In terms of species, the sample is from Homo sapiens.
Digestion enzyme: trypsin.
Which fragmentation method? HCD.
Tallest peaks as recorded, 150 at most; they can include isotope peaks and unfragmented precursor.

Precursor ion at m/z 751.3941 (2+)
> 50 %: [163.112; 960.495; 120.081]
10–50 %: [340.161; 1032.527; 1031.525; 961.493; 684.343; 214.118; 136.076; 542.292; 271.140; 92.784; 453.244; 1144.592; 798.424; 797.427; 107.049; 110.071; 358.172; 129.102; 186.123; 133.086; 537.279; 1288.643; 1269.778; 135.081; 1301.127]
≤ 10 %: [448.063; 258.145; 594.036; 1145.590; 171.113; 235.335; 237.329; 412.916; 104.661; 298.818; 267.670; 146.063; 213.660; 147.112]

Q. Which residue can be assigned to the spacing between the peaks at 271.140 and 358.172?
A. Observed difference: 87.032. Matching residue: serine (S). Residue mass: 87.032.

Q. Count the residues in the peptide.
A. 13 amino acid residues.

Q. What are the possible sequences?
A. (carb)-AVGSIAYLFFTNR - very high

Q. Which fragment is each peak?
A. 960.495 is y7; 120.081 is imm(F); 340.161 is b4-H2O; 1032.527 is y8 isotope; 1031.525 is y8; 961.493 is y7 isotope; 684.343 is y5; 214.118 is b2; 136.076 is imm(Y); 542.292 is b6; 271.140 is b3; 453.244 is b5-H2O; 1144.592 is y9; 798.424 is y6 isotope; 797.427 is y6; 358.172 is b4; 186.123 is a2; 537.279 is y4; 1288.643 is y11; 258.145 is int. GSI; 1145.590 is y9 isotope

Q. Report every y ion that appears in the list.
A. y4, y5, y6, y7, y8, y9 and y11.

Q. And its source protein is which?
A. Low-density lipoprotein receptor (LDLR, P01130), residues 394 to 406.